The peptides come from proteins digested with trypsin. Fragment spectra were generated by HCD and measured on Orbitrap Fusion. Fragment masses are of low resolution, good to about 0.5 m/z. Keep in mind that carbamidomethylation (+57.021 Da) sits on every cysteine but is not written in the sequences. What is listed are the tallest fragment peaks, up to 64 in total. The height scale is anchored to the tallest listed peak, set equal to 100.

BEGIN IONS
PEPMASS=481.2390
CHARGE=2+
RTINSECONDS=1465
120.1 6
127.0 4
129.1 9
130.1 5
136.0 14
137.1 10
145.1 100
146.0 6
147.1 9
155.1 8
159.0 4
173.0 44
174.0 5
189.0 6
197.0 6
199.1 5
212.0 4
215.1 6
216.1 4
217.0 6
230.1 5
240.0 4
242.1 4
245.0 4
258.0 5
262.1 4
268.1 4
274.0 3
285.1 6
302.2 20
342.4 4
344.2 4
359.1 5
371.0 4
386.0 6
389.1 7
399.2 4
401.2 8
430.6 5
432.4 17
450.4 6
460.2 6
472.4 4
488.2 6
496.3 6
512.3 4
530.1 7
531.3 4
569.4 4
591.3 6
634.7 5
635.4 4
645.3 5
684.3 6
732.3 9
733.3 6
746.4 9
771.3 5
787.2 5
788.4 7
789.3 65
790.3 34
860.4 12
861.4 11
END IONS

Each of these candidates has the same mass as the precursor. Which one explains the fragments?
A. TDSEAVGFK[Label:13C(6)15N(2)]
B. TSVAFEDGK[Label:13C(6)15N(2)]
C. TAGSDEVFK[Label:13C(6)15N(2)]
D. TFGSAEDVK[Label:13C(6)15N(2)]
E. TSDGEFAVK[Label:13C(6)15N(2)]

Answer: C (TAGSDEVFK[Label:13C(6)15N(2)]). b and y ions matched to peaks: 7 for A, 8 for B, 12 for C, 5 for D and 5 for E.

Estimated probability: 0.99
Identified fragments:
145.1 → a(2)
789.3 → y(7)
173.0 → b(2)
790.3 → y(7) M+1
302.2 → y(2)
860.4 → y(8)
732.3 → y(6)
401.2 → y(3)
120.1 → immonium F
230.1 → b(3)
645.3 → y(5)
771.3 → y(7)-H2O
512.3 → y(4)-H2O
212.0 → b(3)-H2O